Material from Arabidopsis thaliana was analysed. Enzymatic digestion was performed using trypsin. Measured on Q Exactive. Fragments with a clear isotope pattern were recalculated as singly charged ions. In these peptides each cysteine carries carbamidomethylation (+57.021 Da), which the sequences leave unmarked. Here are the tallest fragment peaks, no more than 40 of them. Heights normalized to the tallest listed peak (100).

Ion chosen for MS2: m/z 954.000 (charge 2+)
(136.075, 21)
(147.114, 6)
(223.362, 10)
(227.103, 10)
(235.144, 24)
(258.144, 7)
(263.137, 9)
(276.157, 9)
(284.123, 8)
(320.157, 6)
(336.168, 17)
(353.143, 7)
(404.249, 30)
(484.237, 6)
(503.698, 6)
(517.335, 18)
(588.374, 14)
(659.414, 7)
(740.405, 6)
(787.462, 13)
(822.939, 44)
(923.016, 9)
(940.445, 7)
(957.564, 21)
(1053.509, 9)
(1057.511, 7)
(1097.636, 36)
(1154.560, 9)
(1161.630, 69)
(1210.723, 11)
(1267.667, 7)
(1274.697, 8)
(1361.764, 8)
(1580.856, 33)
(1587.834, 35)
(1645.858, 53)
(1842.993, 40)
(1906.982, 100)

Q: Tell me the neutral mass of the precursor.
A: 1905.985 Da; that is (m/z − 1.00728) times 2.

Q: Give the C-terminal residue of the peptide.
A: The residue is lysine (K).

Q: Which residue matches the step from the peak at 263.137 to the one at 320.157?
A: Here the gap is 57.020, a match for glycine (G) with its residue mass of 57.021.

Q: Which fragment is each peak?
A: 147.114 y(1), 276.157 y(2), 404.249 y(3), 517.335 y(4), 588.374 y(5), 659.414 y(6), 787.462 y(7), 957.564 y(9), 1161.630 y(11), 1274.697 y(12), 1361.764 y(13), 1587.834 y(15), 822.939 y(16)(2+), 263.137 b(2), 320.157 b(3), 258.144 y(2)-18, 1097.636 y(11)-64, 1210.723 y(12)-64, 1580.856 y(16)-64, 235.144 a(2), 227.103 int. PE, 284.123 int. GPE, 484.237 int. PESIG, 136.075 imm. Y

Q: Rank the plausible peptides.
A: YVGPESIGM(ox)GIQAAIKEK, near certain

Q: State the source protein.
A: NifU-like protein 1, chloroplastic (NIFU1, Q93W77), residues 203 to 220; number of other genes with the same peptide: 2.

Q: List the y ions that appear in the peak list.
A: y1, y2, y3, y4, y5, y6, y7, y9, y11, y12, y13, y15 and y16.

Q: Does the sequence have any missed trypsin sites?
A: Uncut after K16; total 1.